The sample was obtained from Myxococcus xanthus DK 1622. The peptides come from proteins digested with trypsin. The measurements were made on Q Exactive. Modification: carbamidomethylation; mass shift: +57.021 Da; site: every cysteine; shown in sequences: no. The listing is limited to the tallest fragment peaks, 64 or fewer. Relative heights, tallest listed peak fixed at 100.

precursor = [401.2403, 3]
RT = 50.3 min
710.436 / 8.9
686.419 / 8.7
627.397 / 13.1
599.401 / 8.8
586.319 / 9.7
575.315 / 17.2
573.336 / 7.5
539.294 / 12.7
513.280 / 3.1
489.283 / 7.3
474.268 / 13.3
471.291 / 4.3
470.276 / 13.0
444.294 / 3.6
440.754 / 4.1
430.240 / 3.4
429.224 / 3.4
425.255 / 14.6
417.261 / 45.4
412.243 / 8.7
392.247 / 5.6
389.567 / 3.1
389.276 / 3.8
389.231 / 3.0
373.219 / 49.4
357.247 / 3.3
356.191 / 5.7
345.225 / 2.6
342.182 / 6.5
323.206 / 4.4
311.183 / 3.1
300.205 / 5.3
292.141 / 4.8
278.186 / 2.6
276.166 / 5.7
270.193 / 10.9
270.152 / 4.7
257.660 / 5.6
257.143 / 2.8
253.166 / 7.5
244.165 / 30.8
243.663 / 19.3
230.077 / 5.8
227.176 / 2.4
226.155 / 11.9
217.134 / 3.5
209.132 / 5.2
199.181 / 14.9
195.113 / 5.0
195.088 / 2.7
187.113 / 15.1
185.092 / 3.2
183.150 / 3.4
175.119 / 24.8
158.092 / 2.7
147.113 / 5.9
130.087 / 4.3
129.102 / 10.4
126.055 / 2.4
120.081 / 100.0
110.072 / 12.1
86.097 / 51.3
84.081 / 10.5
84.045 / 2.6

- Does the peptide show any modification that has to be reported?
  None.

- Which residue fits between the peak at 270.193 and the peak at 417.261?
  Delta = 147.068; match: phenylalanine (F) (residue mass 147.068).

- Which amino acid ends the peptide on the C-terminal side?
  Arginine (R).

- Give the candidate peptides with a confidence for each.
  LRFPLTTPTR (0.99)

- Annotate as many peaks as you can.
  m/z 86.097: imm L/I
m/z 120.081: imm F
m/z 158.092: y1-NH3
m/z 175.119: y1
m/z 187.113: y3 2+
m/z 209.132: b3 2+
m/z 253.166: b2-NH3
m/z 257.660: b4 2+
m/z 270.193: b2
m/z 276.166: y2
m/z 356.191: y3-NH3
m/z 373.219: y3
m/z 417.261: b3
m/z 474.268: y4
m/z 575.315: y5
m/z 599.401: a5
m/z 627.397: b5
m/z 710.436: b6-H2O
Likely interfering peptide: KPPFFDNLPK (3+, m/z 401.56): y1 147.113, b2 226.155, y2 244.165, b3 323.206, y3 357.247, b4 470.276, y4 471.291, y5 586.319